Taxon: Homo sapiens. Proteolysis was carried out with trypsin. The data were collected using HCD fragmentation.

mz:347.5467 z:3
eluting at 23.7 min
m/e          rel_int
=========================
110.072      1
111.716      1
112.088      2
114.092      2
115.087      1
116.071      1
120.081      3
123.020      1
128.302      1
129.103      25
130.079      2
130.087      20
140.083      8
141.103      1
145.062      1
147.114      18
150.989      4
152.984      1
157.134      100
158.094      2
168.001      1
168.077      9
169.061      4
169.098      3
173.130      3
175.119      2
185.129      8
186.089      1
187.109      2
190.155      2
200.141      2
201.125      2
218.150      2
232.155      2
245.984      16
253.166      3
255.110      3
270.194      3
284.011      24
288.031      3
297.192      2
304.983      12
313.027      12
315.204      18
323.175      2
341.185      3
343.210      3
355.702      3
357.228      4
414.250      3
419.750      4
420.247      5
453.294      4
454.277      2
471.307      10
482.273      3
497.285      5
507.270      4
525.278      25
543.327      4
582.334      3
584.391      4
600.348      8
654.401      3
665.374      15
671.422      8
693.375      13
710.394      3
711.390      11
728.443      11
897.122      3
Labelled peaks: 147.114 [y1 +K]; 218.150 [y2 +A]; 315.204 [y3 +P]; 471.307 [y4 +R]; 584.391 [y5 +L]; 671.422 [y6 +S]; 728.443 [y7 +G]; 185.129 [b2 +AI]; 129.103 [y1-H2O]; 130.087 [y1-NH3]; 200.141 [y2-H2O]; 201.125 [y2-NH3]; 297.192 [y3-H2O]; 453.294 [y4-H2O]; 454.277 [y4-NH3]; 654.401 [y6-NH3]; 419.750 [y8-H2O(2+)]; 157.134 [a2]; 141.103 [int PA-CO]; 145.062 [int GS]; 158.094 [int QG-CO]; 169.098 [int PA]; 186.089 [int QG]; 270.194 [int LR]; 357.228 [int SLR]; 414.250 [int GSLR]; 112.088 [imm(R-NH3)]; 420.247 [y8-H2O(2+) M+1]
Hits: {"AIQGSLRPAK": "very strong, 99%"}
Calculated mass: 1039.6138 Da
Precursor error: +4.3 ppm
Bond coverage: 8 of 9
Protein match: Angiomotin-like protein 2 (AMOTL2, Q9Y2J4)
Species: Homo sapiens
Neutral mass: 1039.618 Da
Residues whose order the peaks leave open: A1-I2